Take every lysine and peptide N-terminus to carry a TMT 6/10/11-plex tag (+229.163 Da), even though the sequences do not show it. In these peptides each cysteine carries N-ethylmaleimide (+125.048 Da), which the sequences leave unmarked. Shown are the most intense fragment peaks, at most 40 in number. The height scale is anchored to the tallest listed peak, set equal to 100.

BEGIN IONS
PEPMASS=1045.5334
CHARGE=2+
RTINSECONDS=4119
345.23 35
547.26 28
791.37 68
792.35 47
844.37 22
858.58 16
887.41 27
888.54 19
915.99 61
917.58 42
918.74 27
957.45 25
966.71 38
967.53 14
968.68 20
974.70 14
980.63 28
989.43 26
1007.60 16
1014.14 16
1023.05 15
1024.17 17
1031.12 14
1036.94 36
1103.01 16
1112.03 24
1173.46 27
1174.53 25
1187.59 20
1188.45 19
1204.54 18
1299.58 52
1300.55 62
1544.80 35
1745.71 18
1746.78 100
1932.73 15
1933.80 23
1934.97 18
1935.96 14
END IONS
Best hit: N[+0.9840]SDVLQSPLDSTARDEL [0.45]
Assigned peaks: 345.23 -> b1; 547.26 -> b3; 791.37 -> y7; 887.41 -> b6; 888.54 -> b6 M+1; 957.45 -> b7-NH3; 1036.94 -> p-H2O^2+; 1299.58 -> b10; 1745.71 -> y16

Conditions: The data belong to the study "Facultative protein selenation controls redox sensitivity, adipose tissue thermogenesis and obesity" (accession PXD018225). Organism of origin: Mus musculus. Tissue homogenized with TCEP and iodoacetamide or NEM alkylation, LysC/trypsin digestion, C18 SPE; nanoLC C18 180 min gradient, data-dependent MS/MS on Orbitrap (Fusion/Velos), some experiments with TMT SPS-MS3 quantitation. Proteins were digested with trypsin. The peptide ions were fragmented by CID; the mass spectrometer was LTQ Orbitrap Velos. MS2 resolution: low (0.5 m/z tolerance).